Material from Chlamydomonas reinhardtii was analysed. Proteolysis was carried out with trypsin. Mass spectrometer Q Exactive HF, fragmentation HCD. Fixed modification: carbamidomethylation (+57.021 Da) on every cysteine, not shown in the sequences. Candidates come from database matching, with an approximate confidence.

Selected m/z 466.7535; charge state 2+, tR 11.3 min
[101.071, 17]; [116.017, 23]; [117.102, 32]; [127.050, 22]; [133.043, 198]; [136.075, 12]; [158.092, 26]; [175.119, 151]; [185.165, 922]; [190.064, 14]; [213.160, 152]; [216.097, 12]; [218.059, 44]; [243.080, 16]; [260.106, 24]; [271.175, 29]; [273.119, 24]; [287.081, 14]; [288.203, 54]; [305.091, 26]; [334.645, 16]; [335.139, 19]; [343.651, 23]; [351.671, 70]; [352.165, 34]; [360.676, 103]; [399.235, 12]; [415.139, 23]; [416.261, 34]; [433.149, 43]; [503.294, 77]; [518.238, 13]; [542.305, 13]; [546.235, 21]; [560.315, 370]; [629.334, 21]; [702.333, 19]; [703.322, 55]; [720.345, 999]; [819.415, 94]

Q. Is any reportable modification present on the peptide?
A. No reportable modification.

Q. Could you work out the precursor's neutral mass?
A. Taking the proton mass 1.00728 off the m/z and then multiplying by 2 gives 931.492 Da.

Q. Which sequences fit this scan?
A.
- LVCGSQIR, probability 99%

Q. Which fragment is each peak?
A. 720.345 = y6+; 185.165 = a2+; 560.315 = y5+; 133.043 = immonium C(cam); 213.160 = b2+; 175.119 = y1+; 360.676 = y6++; 819.415 = y7+; 503.294 = y4+; 351.671 = y6-H2O++; 703.322 = y6-NH3+; 288.203 = y2+; 218.059 = int. CG; 433.149 = int. CGSQ; 352.165 = y6-NH3++; 416.261 = y3+; 271.175 = y2-NH3+; 305.091 = int. CGS; 158.092 = y1-NH3+; 260.106 = int. VC; 273.119 = int. GSQ; 702.333 = y6-H2O+; 101.071 = immonium Q; 287.081 = int. CGS-H2O; 190.064 = int. CG-CO; 542.305 = y5-H2O+; 216.097 = int. SQ; 399.235 = y3-NH3+